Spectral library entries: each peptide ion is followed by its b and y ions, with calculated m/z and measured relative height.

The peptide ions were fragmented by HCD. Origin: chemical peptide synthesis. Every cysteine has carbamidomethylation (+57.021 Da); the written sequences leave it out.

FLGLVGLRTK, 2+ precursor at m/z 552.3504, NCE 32
147.113=22 (y1)
261.160=23 (b2)
318.181=55 (b3)
422.274=26 (y8²⁺)
431.265=13 (b4)
478.816=22 (y9²⁺)
574.367=65 (y5)
673.436=58 (y6)
843.541=100 (y8)

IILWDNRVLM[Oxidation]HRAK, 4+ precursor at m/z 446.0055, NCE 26
147.113=3 (y1)
218.150=1 (y2)
227.175=21 (b2)
329.676=1 (y5²⁺)
340.259=1 (b3)
374.251=1 (y3)
380.885=10 (y9³⁺)
386.218=1 (y6²⁺)
419.228=2 (y10³⁺)
435.753=1 (y7²⁺)
481.254=18 (y11³⁺)
511.310=2 (y4)
513.803=1 (y8²⁺)
518.949=100 (y12³⁺)
556.644=15 (y13³⁺)
570.825=11 (y9²⁺)
628.338=51 (y10²⁺)
641.366=1 (b5)
658.345=3 (y5)
721.378=57 (y11²⁺)
771.429=1 (y6)
777.920=7 (y12²⁺)

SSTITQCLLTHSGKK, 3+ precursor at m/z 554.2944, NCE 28
147.113=5 (y1)
175.071=13 (b2)
275.208=1 (y2)
276.119=5 (b3)
278.664=1 (y5²⁺)
329.188=2 (y6²⁺)
332.229=1 (y3)
385.730=2 (y7²⁺)
389.203=1 (b4)
419.261=3 (y4)
442.272=1 (y8²⁺)
522.287=9 (y9²⁺)
556.320=4 (y5)
586.316=12 (y10²⁺)
636.840=100 (y11²⁺)
657.368=7 (y6)
693.382=42 (y12²⁺)
743.906=59 (y13²⁺)
770.452=5 (y7)
787.422=7 (y14²⁺)
883.536=2 (y8)
1043.567=5 (y9)
1171.625=1 (y10)
1272.673=1 (y11)

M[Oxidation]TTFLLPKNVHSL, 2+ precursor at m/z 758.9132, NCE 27
110.071=8 (imm(H))
132.102=1 (y1)
219.134=4 (y2)
249.090=30 (b2)
350.138=8 (b3)
356.193=18 (y3)
455.261=1 (y4)
497.206=11 (b4)
510.814=1 (y9²⁺)
569.304=6 (y5)
581.320=2 (b10²⁺)
584.348=3 (y10²⁺)
610.291=16 (b5)
634.872=10 (y11²⁺)
649.850=22 (b11²⁺)
693.366=14 (b12²⁺)
697.399=4 (y6)
723.375=14 (b6)
794.452=100 (y7)
907.536=34 (y8)
1020.620=19 (y9)
1062.565=2 (b9)
1161.634=13 (b10)
1167.688=14 (y10)
1268.736=10 (y11)
1298.693=1 (b11)
1369.784=1 (y12)

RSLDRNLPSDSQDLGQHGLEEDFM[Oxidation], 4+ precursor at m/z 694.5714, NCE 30
166.053=100 (y1)
244.140=1 (b2)
313.122=29 (y2)
314.680=1 (b5²⁺)
371.701=1 (b6²⁺)
414.546=1 (b11³⁺)
428.149=3 (y3)
428.243=3 (b7²⁺)
472.251=4 (b4)
476.770=1 (b8²⁺)
495.574=1 (b13³⁺)
520.286=1 (b9²⁺)
552.276=1 (b15³⁺)
557.191=1 (y4)
577.799=20 (b10²⁺)
621.315=2 (b11²⁺)
640.649=9 (b17³⁺)
659.656=21 (b18³⁺)
685.345=3 (b12²⁺)
697.351=14 (b19³⁺)
740.365=19 (b20³⁺)
742.858=26 (b13²⁺)
783.379=14 (b21³⁺)
799.400=3 (b14²⁺)
821.721=89 (b22³⁺)
827.911=3 (b15²⁺)
870.744=13 (b23³⁺)
891.940=12 (b16²⁺)
960.470=4 (b17²⁺)
988.980=1 (b18²⁺)
1178.478=1 (y10)
1232.078=1 (b22²⁺)
1291.562=1 (y11)

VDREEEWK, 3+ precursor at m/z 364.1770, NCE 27
147.113=12 (y1)
215.103=1 (b2)
250.627=1 (b4²⁺)
333.192=20 (y2)
371.204=1 (b3)
438.714=15 (y6²⁺)
462.235=2 (y3)
496.228=100 (y7²⁺)
500.246=1 (b4)
591.277=1 (y4)
629.289=1 (b5)
720.320=1 (y5)
758.332=2 (b6)

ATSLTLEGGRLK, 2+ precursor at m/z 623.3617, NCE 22
147.113=15 (y1)
173.092=15 (b2)
260.124=10 (b3)
260.197=12 (y2)
373.208=12 (b4)
437.261=18 (y8²⁺)
473.319=9 (y4)
474.256=25 (b5)
493.803=23 (y9²⁺)
530.341=71 (y5)
537.319=100 (y10²⁺)
587.340=9 (b6)
587.843=29 (y11²⁺)
659.383=98 (y6)
716.383=10 (b7)
772.468=72 (y7)
873.515=96 (y8)
1073.631=20 (y10)
1099.611=17 (b11)

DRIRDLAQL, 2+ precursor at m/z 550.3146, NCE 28
132.102=15 (y1)
260.160=8 (y2)
271.164=2 (b4²⁺)
272.135=3 (b2)
328.677=49 (b5²⁺)
331.198=2 (y3)
385.219=5 (b3)
420.738=8 (b7²⁺)
444.282=7 (y4)
484.767=38 (b8²⁺)
492.801=100 (y8²⁺)
541.320=29 (b4)
656.347=16 (b5)
715.410=2 (y6)
769.432=10 (b6)
828.494=5 (y7)
840.469=1 (b7)

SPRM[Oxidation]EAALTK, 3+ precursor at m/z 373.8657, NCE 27
147.113=74 (y1)
248.160=64 (y2)
309.139=44 (b5²⁺)
344.658=29 (b6²⁺)
361.245=47 (y3)
432.282=100 (y4)
468.253=29 (y8²⁺)
488.229=24 (b4)
503.319=30 (y5)
516.779=88 (y9²⁺)
617.271=31 (b5)

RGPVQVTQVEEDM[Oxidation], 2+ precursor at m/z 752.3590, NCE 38
166.053=100 (y1)
214.130=3 (b2)
281.080=87 (y2)
319.193=5 (b6²⁺)
369.716=8 (b7²⁺)
410.123=5 (y3)
410.251=19 (b4)
433.746=3 (b8²⁺)
483.280=3 (b9²⁺)
538.310=33 (b5)
539.165=2 (y4)
547.801=1 (b10²⁺)
637.378=25 (b6)
638.234=2 (y5)
738.426=19 (b7)
866.484=47 (b8)
965.553=20 (b9)
1094.595=33 (b10)
1223.638=15 (b11)
1338.665=17 (b12)

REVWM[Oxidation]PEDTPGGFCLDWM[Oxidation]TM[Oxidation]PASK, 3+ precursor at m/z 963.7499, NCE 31
147.113=7 (y1)
234.145=29 (y2)
305.182=5 (y3)
359.671=6 (b5²⁺)
385.219=14 (b3)
402.235=100 (y4)
492.220=5 (y8²⁺)
549.270=16 (y5)
571.299=21 (b4)
580.756=13 (b9²⁺)
650.318=22 (y6)
657.793=3 (b11²⁺)
686.304=7 (b12²⁺)
718.334=95 (b5)
797.353=20 (y7)
815.387=3 (b6)
839.853=4 (b14²⁺)
865.373=18 (y15²⁺)
944.429=12 (b7)
983.432=18 (y8)
1059.456=35 (b8)
1086.458=3 (y19²⁺)
1098.459=25 (y9)
1160.504=59 (b9)
1211.543=11 (y10)
1314.578=6 (b11)
1371.574=23 (y11)
1371.600=23 (b12)
1518.668=11 (b13)
1729.738=4 (y15)

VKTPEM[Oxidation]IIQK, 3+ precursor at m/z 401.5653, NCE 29
147.113=78 (y1)
228.171=40 (b2)
275.171=71 (y2)
278.160=11 (b5²⁺)
324.691=3 (y5²⁺)
329.218=17 (b3)
351.678=19 (b6²⁺)
388.255=100 (y3)
437.739=86 (y7²⁺)
488.263=16 (y8²⁺)
501.340=77 (y4)
552.310=31 (y9²⁺)
555.314=26 (b5)
648.375=30 (y5)
702.349=19 (b6)
777.417=17 (y6)
815.433=11 (b7)
874.470=79 (y7)
975.518=18 (y8)

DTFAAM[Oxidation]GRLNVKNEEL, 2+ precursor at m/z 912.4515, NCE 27
132.102=6 (y1)
217.082=13 (b2)
261.145=8 (y2)
364.150=30 (b3)
390.187=4 (y3)
435.187=41 (b4)
504.230=21 (y4)
506.225=25 (b5)
547.258=6 (b10²⁺)
596.793=10 (b11²⁺)
632.325=78 (y5)
653.260=6 (b6)
659.843=6 (y11²⁺)
660.840=12 (b12²⁺)
695.361=18 (y12²⁺)
717.862=63 (b13²⁺)
730.880=19 (y13²⁺)
731.393=22 (y6)
782.383=100 (b14²⁺)
804.414=29 (y14²⁺)
845.436=14 (y7)
846.904=81 (b15²⁺)
854.938=48 (y15²⁺)
866.383=15 (b8)
958.520=7 (y8)
979.467=19 (b9)
1093.510=26 (b10)
1171.643=17 (y10)
1192.578=71 (b11)
1318.678=11 (y11)
1320.673=32 (b12)
1389.715=7 (y12)

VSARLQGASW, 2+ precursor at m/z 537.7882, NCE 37
187.108=9 (b2)
205.097=100 (y1)
292.129=59 (y2)
414.246=11 (b4)
655.389=10 (b6)
712.410=16 (b7)
783.447=38 (b8)
870.479=28 (b9)
888.469=13 (y8)
975.501=20 (y9)